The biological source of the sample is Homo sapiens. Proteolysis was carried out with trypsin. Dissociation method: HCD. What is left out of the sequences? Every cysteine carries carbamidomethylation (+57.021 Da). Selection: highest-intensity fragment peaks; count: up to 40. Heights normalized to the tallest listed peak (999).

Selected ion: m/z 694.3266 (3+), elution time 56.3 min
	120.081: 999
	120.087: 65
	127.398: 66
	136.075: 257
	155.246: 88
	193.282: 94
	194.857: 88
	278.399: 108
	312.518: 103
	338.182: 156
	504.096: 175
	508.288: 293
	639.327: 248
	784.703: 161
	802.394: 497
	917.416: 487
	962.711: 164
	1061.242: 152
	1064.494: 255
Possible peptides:
1. PISEVTDGAFFDYMAVYR, probability 0.90
Monoisotopic mass: 2079.9612 Da; Matched intensity: 72%; From protein: F-box only protein 4 (FBXO4, Q9UKT5); Residues: 127-144; Residues the ladder does not order: P1-F10, A15-V16, Y17-R18
Labelled peaks:
	120.081: 999 "imm F"
	120.087: 65 "?"
	127.398: 66 "?"
	136.075: 257 "imm Y"
	155.246: 88 "?"
	193.282: 94 "?"
	194.857: 88 "?"
	278.399: 108 "?"
	312.518: 103 "?"
	338.182: 156 "y2"
	504.096: 175 "?"
	508.288: 293 "y4"
	639.327: 248 "y5"
	784.703: 161 "?"
	802.394: 497 "y6"
	917.416: 487 "y7"
	962.711: 164 "?"
	1061.242: 152 "?"
	1064.494: 255 "y8"